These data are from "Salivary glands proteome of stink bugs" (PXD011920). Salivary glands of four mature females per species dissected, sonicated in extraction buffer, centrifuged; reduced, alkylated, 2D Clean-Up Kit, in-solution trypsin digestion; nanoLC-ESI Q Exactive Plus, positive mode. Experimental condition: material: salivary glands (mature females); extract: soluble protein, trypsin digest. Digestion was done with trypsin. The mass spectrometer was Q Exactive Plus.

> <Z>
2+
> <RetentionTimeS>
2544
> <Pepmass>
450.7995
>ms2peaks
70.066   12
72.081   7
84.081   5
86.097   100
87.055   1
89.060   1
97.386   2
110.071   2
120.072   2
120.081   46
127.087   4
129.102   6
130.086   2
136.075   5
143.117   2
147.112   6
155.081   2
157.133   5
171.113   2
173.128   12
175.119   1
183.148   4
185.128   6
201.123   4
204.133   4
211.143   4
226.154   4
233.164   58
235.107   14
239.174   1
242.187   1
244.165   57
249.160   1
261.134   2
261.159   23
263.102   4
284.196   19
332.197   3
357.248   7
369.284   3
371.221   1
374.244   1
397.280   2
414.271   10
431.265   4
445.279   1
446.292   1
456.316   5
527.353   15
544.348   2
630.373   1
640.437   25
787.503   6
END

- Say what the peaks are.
  imm. P (70.066); imm. V (72.081); imm. K-NH3 (84.081); imm. L/I (86.097); imm. F (120.081); y(1)-H2O (129.102); y(1)-NH3 (130.086); internal AV-CO (143.117); y(1) (147.112); internal LA-CO (157.133); internal AV (171.113); internal IP-CO (183.148); internal LA (185.128); internal IP (211.143); y(2)-H2O (226.154); a(2) (233.164); y(2) (244.165); b(2) (261.159); internal LAV (284.196); internal FLA (332.197); y(3) (357.248); b(3) (374.244); internal LAVI (397.280); internal FLAV (431.265); b(4) (445.279); y(4) (456.316); y(5) (527.353); b(5) (544.348); y(6) (640.437); y(7) (787.503)

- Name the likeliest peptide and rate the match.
  LFLAVIPK
Confidence: secure, 99%
Next best: none